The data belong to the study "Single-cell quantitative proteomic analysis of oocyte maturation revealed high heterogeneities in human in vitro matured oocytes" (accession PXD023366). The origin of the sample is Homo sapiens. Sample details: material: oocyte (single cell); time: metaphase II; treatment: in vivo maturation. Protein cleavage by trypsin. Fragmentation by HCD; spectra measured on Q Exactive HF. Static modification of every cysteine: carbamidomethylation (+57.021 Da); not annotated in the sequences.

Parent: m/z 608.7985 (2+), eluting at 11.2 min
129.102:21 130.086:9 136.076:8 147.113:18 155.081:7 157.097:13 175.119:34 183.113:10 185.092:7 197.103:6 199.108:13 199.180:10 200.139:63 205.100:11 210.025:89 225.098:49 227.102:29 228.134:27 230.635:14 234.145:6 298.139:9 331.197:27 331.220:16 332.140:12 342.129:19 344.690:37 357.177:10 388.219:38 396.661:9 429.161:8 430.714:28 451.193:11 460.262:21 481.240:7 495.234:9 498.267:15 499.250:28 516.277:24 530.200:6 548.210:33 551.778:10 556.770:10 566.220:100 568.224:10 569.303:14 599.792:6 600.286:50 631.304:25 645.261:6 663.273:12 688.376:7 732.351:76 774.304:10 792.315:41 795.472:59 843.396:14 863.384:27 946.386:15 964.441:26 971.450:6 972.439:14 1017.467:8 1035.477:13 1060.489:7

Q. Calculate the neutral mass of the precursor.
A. Mass (neutral) 1215.582 Da, computed as (m/z − 1.00728) × 2.

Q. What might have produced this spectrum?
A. {"NLEGDLDERR": "99%"}

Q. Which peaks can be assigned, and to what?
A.
y1	175.119
a2	200.139
b2	228.134
y2	331.220
y5++	344.690
b3	357.177
y7++	430.714
y3	460.262
y8++	495.234
y9++	551.778
p-H2O++	599.792
p-NH3++	600.286
y5	688.376
y7-NH3	843.396
y8-H2O	971.450
y8-NH3	972.439

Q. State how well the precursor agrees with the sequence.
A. Referenced to the computed m/z of 608.7995, the error is -1.6 ppm.

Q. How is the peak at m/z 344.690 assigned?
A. It is y5++ at m/z 344.690: the last 5 residues (LDERR), charge 2+.

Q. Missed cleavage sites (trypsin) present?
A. Missed sites: 1, after R9.

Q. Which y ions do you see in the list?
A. y1, y2, y3, y5, y7, y8 and y9.